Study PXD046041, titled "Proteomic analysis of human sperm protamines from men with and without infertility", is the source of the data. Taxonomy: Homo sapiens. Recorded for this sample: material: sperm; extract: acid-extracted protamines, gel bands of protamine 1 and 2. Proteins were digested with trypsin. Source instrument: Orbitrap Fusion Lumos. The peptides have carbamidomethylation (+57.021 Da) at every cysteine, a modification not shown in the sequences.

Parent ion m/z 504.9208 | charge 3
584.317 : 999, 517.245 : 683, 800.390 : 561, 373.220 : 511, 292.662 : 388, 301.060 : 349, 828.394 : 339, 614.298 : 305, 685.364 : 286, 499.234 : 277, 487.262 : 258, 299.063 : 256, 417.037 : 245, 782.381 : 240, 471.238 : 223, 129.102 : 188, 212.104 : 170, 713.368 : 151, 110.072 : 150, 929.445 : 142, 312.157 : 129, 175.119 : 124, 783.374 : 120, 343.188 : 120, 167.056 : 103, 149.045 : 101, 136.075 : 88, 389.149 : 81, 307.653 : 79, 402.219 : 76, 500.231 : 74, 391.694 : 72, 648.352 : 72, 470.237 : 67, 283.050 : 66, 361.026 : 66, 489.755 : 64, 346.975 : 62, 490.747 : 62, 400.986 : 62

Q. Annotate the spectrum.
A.
- 175.119: y1
- 212.104: PN internal
- 292.662: y5 2+
- 307.653: b5 2+
- 312.157: DPV internal
- 343.188: y6 2+
- 373.220: y3
- 389.149: CLD internal
- 391.694: y7-H2O 2+
- 402.219: b3
- 470.237: y4-NH3
- 487.262: y4
- 489.755: y9-H2O 2+
- 499.234: b4-H2O
- 517.245: b4
- 584.317: y5
- 614.298: b5
- 685.364: y6
- 713.368: b6
- 782.381: y7-H2O
- 800.390: y7
- 828.394: b7
- 929.445: b8

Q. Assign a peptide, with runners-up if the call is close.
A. KCLDPVDTPNPTR
Match probability: 0.99

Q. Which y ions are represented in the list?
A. y1, y3, y4, y5, y6 and y7.

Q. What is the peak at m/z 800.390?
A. m/z 800.390 is y7: the last 7 residues (DTPNPTR), charge 1+.

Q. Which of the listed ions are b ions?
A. b3, b4, b5, b6, b7 and b8.